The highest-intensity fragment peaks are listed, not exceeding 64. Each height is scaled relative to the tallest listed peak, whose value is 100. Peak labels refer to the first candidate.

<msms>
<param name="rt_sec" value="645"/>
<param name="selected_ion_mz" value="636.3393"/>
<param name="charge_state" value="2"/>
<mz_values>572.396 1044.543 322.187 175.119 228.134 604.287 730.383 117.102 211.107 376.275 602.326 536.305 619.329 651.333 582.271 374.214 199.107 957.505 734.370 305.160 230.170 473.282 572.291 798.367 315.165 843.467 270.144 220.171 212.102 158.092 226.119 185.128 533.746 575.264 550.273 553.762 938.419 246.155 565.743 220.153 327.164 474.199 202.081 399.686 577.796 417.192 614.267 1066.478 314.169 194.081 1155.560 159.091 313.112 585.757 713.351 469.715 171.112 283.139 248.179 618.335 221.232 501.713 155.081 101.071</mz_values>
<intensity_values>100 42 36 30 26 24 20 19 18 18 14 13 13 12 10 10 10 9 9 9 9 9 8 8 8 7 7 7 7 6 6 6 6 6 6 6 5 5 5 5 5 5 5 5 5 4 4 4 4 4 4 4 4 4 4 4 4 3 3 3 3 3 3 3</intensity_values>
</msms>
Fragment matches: y1 (175.119) | y2 (246.155) | y3 (374.214) | y4 (473.282) | y5 (602.326) | y6 (730.383) | y7 (843.467) | y8 (957.505) | y9 (1044.543) | b2 (228.134) | b3 (315.165) | y1-NH3 (158.092) | y6-NH3 (713.351) | y10-H2O^2 (577.796) | b2-NH3 (211.107) | immonium Q (101.071)
Hits:
  VQSNLQEVQAR - 0.99
Modifications: none; Elemental formula: C52H90N18O19; Precursor error: +0.9 ppm; Share of listed intensity explained: 32%; Bonds covered: 9 of 10; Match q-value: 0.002; Source protein: Glutamine--fructose-6-phosphate aminotransferase [isomerizing] (glmS, A0ABX6NHY8); Protein positions: 539-549; Organism: Oceanidesulfovibrio marinus; Neutral mass: 1270.664 Da; Residues whose order the peaks leave open: V1-Q2

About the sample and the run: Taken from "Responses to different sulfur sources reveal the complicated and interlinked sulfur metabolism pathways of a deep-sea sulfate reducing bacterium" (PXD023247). The sample analysed here came from Oceanidesulfovibrio marinus. Sample conditions: run type: fraction series; strain: CS1; material: cells. Protease for the digest: trypsin. Instrument: Q Exactive Plus, HCD.